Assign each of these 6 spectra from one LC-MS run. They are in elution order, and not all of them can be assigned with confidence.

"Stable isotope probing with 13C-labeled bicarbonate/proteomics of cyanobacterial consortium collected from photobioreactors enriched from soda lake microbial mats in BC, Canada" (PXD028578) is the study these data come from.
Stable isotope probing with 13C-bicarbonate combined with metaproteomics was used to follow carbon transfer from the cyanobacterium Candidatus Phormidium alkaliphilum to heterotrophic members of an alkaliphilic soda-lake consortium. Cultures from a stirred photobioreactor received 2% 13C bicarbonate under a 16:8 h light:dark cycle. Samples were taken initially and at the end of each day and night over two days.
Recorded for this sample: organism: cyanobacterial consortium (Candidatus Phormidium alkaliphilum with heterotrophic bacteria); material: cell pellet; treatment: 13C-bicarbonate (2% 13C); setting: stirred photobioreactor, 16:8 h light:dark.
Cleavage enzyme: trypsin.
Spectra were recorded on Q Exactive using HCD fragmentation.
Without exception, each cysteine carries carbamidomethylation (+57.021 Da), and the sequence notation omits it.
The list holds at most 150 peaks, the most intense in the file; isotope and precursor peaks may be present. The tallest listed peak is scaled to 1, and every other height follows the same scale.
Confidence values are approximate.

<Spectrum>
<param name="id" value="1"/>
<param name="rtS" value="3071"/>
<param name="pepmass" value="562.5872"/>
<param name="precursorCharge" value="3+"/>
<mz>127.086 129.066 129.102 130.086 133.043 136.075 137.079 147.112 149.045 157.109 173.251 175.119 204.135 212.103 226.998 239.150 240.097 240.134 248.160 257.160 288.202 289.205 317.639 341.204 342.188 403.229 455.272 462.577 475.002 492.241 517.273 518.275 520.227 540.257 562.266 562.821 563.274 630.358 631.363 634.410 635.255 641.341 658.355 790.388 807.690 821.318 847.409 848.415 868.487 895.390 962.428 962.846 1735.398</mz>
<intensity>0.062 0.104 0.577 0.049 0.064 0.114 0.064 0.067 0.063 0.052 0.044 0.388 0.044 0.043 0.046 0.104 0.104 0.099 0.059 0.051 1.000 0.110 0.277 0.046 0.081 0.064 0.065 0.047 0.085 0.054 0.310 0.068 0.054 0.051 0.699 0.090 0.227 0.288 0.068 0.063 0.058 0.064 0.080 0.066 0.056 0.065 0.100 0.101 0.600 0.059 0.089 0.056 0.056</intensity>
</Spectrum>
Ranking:
1. QQSGHNADGCLNDIR isolated at M+1: high, 98%
Bonds covered: 8 of 14 | Precursor neutral mass: 1684.740 Da (M+1 peak)
Assigned peaks:
133.04: imm(C(cam))
157.11: y1-H2O+
175.12: y1+
240.10: b2-NH3+
288.20: y2+
289.21: y2+ isotope
317.64: b6-H2O++
403.23: y3+
517.27: y4+
518.28: y4+ isotope
520.23: b5-H2O+
630.36: y5+
631.36: y5+ isotope
635.26: b6-NH3+
790.39: y6+
821.32: b8-NH3+
847.41: y7+
848.42: y7+ isotope
962.43: y8+

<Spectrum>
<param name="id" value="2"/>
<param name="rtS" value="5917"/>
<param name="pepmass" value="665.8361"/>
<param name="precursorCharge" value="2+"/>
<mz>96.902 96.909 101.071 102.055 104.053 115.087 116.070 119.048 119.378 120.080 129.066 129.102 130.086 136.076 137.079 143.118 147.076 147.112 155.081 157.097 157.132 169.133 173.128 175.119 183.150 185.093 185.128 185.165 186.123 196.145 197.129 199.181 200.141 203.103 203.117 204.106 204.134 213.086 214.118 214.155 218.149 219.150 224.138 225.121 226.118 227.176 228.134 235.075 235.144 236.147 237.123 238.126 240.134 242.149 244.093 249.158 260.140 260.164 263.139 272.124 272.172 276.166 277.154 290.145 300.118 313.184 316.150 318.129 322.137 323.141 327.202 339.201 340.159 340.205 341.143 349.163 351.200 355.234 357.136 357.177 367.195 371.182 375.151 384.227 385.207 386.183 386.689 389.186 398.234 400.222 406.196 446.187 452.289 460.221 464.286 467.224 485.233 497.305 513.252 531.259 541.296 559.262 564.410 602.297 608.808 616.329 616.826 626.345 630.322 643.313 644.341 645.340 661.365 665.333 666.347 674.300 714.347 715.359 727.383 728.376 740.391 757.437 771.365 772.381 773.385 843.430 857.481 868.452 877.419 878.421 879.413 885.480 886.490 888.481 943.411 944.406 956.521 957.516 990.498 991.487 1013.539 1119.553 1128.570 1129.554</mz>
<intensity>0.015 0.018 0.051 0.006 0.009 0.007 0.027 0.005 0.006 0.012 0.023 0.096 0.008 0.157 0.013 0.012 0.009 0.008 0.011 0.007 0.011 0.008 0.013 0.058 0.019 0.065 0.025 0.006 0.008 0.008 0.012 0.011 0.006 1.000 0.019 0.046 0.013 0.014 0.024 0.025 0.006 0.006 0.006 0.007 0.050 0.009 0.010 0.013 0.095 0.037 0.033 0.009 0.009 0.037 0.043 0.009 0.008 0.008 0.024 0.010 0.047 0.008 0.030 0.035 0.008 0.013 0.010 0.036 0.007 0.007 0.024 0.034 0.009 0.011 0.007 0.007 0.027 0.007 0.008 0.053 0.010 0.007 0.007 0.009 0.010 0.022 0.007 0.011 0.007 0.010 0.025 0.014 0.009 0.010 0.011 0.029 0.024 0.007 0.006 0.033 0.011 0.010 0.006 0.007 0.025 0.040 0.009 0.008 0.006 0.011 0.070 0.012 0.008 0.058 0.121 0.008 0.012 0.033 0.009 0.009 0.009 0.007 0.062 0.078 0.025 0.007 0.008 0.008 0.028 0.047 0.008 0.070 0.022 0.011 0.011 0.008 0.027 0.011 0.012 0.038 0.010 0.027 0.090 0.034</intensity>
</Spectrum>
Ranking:
1. MKEAALQIAGDPS: high, 99%
Bonds covered: 9 of 12 | Precursor neutral mass: 1329.658 Da
Assigned peaks:
101.07: imm(Q)
102.06: imm(E)
104.05: imm(M)
129.07: int(AG)
157.13: int(AL-CO)
185.09: y2-H2O+
185.13: int(AL)
203.10: y2+
204.11: y2+ isotope
213.09: int(DP)
214.16: int(LQ-CO)
242.15: int(LQ)
244.09: int(AGD)
260.14: b2+
272.12: int(EAA)
300.12: y3-H2O+
313.18: int(ALQ)
318.13: y3+
341.14: int(AGDP)
355.23: int(LQI)
357.14: y4-H2O+
357.18: int(IAGD)
375.15: y4+
385.21: int(EAAL)
389.19: b3+
446.19: y5+
460.22: b4+
513.25: b5-H2O+
531.26: b5+
644.34: b6+
645.34: b6+ isotope
868.45: b8-NH3+
885.48: b8+
886.49: b8+ isotope
956.52: b9+
957.52: b9+ isotope
1013.54: b10+
1128.57: b11+

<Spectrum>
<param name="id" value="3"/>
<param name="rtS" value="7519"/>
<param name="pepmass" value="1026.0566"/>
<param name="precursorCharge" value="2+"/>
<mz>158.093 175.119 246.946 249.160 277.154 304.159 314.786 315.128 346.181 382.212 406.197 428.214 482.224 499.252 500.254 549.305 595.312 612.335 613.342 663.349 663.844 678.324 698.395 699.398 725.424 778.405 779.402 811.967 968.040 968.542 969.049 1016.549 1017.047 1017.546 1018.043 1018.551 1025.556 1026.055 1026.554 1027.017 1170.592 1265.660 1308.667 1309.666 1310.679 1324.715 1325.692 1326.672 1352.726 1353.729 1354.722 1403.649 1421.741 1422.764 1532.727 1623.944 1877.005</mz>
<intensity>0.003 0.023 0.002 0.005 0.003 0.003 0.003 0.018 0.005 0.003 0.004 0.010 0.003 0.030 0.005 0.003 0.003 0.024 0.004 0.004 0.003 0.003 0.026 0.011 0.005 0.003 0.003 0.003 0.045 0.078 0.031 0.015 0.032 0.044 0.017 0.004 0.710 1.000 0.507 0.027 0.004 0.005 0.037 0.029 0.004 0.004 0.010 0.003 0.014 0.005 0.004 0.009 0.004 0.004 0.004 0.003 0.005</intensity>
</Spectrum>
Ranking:
1. DAQIAIIPSASREPAAIGNR isolated at M+1: fairly high, 90%
Bonds covered: 9 of 19 | Precursor neutral mass: 2050.099 Da (M+1 peak)
Assigned peaks:
158.09: y1-NH3+
175.12: y1+
315.13: b3+
346.18: y3+
428.21: b4+
482.22: b5-NH3+
499.25: b5+
500.25: b5+ isotope
595.31: b6-NH3+
612.34: b6+
613.34: b6+ isotope
663.35: y13++
698.40: y7+
699.40: y7+ isotope
725.42: b7+
968.04: y19++
968.54: y19++ isotope
969.05: y19++ 2nd isotope
1016.55: precursor-H2O++
1017.05: precursor-NH3++
1017.55: precursor-NH3++ isotope
1018.04: precursor-NH3++ 2nd isotope
1018.55: precursor-NH3++ 3rd isotope
1025.56: precursor++
1026.06: precursor++ isotope
1026.55: precursor++ 2nd isotope
1308.67: y13-NH3+
1309.67: y13-NH3+ isotope
1310.68: y13-NH3+ 2nd isotope
1324.72: a13+
1325.69: y13+
1352.73: b13+
1353.73: b13+ isotope
1354.72: b13+ 2nd isotope
1421.74: y14-NH3+

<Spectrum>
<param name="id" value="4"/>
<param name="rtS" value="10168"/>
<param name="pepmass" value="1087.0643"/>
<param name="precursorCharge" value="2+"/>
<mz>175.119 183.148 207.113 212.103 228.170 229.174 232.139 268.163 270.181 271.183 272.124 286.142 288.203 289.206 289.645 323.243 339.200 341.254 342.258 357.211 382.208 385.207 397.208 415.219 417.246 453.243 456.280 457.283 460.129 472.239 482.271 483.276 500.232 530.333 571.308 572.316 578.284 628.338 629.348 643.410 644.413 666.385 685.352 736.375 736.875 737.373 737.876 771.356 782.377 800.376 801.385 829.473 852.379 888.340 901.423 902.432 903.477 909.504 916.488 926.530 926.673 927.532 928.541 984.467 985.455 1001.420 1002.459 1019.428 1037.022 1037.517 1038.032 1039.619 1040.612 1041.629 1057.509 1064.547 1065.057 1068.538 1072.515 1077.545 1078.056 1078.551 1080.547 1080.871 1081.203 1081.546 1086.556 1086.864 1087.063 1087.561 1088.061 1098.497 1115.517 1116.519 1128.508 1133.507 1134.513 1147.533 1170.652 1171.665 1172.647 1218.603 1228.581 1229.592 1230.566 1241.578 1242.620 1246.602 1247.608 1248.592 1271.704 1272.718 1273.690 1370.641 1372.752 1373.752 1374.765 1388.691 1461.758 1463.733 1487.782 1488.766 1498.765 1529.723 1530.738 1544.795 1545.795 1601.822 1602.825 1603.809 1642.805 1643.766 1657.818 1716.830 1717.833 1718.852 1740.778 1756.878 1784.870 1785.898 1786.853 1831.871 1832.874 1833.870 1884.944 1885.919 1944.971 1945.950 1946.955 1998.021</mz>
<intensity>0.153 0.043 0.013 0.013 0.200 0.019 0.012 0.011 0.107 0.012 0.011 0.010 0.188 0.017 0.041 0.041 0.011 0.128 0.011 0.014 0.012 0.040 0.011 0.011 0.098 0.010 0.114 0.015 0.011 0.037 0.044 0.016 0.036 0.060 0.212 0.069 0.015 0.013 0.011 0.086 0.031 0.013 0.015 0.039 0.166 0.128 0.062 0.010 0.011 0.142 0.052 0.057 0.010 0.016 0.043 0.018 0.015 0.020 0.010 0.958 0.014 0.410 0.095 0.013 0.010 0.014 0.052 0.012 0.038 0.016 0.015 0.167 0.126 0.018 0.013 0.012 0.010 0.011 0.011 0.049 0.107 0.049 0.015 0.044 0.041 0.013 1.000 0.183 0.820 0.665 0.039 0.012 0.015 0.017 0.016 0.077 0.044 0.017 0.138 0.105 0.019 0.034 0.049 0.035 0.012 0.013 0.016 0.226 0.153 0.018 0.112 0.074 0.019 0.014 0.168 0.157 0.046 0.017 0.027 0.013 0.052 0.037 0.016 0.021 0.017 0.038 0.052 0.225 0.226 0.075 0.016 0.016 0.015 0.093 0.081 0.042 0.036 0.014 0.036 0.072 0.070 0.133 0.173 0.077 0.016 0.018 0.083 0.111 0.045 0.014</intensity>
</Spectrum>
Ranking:
1. VKIDDGGDTTMLPGELIELR isolated at M+1: high, 99%
Bonds covered: 18 of 19 | Precursor neutral mass: 2172.114 Da (M+1 peak)
Assigned peaks:
175.12: y1+
228.17: b2+
229.17: b2+ isotope
268.16: int(LPG)
288.20: y2+
289.21: y2+ isotope
323.24: b3-H2O+
341.25: b3+
342.26: b3+ isotope
357.21: int(KID)
397.21: int(LPGE)
417.25: y3+
456.28: b4+
457.28: b4+ isotope
472.24: int(KIDD)
530.33: y4+
571.31: b5+
572.32: b5+ isotope
628.34: b6+
643.41: y5+
644.41: y5+ isotope
685.35: b7+
782.38: b8-H2O+
800.38: b8+
801.39: b8+ isotope
829.47: y7+
901.42: b9+
902.43: b9+ isotope
909.50: y8-NH3+
926.53: y8+
927.53: y8+ isotope
928.54: y8+ 2nd isotope
984.47: b10-H2O+
985.46: b10-NH3+
1002.46: b10+
1037.02: y19++
1037.52: y19++ isotope
1039.62: y9+
1077.55: precursor-H2O++
1078.06: precursor-NH3++
1078.55: precursor-NH3++ isotope
1115.52: b11-H2O+
1116.52: b11-H2O+ isotope
1133.51: b11+
1134.51: b11+ isotope
1170.65: y10+
1171.67: y10+ isotope
1218.60: a12+
1228.58: b12-H2O+
1229.59: b12-H2O+ isotope
1246.60: b12+
1247.61: b12+ isotope
1271.70: y11+
1272.72: y11+ isotope
1372.75: y12+
1373.75: y12+ isotope
1374.77: y12+ 2nd isotope
1487.78: y13+
1529.72: b15+
1530.74: b15+ isotope
1544.80: y14+
1545.80: y14+ isotope
1601.82: y15+
1602.83: y15+ isotope
1642.81: b16+
1716.83: y16+
1717.83: y16+ isotope
1831.87: y17+
1832.87: y17+ isotope
1833.87: y17+ 2nd isotope
1884.94: b18+
1944.97: y18+
1998.02: b19+

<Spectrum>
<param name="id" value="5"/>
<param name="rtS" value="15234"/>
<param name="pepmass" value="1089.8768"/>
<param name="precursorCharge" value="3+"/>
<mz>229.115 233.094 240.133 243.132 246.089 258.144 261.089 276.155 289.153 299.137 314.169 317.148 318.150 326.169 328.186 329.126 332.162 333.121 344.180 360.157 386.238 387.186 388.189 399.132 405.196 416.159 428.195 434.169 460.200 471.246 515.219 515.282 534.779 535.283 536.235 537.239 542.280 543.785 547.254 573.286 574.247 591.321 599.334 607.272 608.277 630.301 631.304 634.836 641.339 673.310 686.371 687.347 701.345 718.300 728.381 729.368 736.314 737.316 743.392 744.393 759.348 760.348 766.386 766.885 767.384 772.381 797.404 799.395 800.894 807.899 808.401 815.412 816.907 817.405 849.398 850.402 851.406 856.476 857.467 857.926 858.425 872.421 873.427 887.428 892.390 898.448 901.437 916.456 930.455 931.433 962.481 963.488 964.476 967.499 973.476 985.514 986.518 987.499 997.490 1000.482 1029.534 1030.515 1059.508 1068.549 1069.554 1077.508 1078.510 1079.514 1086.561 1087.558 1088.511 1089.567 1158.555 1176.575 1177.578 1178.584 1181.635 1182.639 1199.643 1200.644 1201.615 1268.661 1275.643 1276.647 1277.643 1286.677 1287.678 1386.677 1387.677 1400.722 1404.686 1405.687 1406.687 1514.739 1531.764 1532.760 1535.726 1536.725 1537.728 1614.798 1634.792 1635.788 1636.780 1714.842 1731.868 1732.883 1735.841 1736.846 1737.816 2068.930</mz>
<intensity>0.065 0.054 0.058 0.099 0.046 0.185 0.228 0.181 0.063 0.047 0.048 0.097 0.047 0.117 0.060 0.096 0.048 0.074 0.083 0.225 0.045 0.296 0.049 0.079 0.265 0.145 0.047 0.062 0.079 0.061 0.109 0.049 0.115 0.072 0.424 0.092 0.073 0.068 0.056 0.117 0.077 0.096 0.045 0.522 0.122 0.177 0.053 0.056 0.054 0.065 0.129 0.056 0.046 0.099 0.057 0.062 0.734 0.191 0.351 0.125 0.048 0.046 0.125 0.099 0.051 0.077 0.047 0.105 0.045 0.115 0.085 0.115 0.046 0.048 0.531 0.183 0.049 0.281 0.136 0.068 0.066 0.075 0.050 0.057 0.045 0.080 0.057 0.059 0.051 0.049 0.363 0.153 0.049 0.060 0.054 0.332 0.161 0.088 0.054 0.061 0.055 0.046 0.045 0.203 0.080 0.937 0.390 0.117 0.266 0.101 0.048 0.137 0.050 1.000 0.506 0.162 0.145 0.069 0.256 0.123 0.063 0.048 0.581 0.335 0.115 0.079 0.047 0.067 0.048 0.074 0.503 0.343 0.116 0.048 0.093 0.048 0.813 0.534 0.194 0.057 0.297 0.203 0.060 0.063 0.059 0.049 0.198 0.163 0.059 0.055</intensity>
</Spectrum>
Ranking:
1. AMLCGANLSRANLEGANLIFADLRSTSDQ[+0.9840]R isolated at M+2: very low, 20%
2. AMLCGANLSRANLEGANLIFADLRSTSDQR isolated at M+3: very low, 10%
Deamidation and a 13C precursor both add about 1 Da.
Precursor neutral mass: 3266.609 Da (M+2 peak)
Assigned peaks (top candidate):
515.22: b5-H2O+
573.29: b11++
607.27: y5+
608.28: y5+ isotope
630.30: b12++
718.30: b7+
815.41: b16++
872.42: b17++
985.51: b19++
1286.68: b24++
1386.68: y26-H2O++

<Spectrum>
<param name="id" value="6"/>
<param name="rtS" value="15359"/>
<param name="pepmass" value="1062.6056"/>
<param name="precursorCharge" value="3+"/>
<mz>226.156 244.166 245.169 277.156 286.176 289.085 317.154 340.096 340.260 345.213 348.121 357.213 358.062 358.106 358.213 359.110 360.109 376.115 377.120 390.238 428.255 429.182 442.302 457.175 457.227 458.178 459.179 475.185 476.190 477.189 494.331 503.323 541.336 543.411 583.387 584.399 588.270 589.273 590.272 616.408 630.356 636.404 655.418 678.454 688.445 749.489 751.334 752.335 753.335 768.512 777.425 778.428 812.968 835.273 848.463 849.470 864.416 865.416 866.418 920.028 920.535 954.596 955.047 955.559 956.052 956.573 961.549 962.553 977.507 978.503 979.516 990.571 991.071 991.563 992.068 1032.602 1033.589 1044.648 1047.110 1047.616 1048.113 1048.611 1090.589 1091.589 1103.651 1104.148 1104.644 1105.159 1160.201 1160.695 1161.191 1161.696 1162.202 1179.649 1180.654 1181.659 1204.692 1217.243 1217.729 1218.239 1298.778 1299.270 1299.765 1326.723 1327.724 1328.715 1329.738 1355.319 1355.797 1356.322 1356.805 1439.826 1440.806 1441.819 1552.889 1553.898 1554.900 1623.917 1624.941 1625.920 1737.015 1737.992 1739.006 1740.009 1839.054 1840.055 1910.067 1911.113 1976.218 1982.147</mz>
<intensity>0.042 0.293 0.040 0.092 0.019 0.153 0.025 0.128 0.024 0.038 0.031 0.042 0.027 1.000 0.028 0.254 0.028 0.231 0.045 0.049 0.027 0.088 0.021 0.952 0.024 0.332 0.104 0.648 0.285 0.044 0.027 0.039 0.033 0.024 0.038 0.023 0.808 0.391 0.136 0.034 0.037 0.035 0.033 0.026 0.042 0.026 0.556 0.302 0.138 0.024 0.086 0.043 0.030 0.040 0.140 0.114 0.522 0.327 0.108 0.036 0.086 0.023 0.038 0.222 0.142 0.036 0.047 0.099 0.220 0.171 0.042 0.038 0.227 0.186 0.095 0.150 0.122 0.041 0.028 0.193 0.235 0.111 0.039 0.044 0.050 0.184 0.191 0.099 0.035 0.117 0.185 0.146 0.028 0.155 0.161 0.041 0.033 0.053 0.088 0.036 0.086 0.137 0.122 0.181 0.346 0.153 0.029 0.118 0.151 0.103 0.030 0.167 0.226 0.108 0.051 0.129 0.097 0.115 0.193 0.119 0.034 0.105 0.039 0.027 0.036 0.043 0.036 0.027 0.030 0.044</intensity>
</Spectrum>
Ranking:
1. MESVIYILLLAATLTLLFFAIAFRETPK isolated at M+1: fairly high, 90%
Bonds covered: 10 of 27 | Precursor neutral mass: 3184.795 Da (M+1 peak)
Assigned peaks:
226.16: y2-H2O+
244.17: y2+
245.17: y2+ isotope
345.21: y3+
348.12: b3+
429.18: b4-H2O+
457.23: y4-NH3+
630.36: y5+
777.43: y6+
778.43: y6+ isotope
848.46: y7+
849.47: y7+ isotope
961.55: y8+
962.55: y8+ isotope
1179.65: y10+
1180.65: y10+ isotope
1181.66: y10+ 2nd isotope
1326.72: y11+
1327.72: y11+ isotope
1552.89: y13+
1553.90: y13+ isotope
1554.90: y13+ 2nd isotope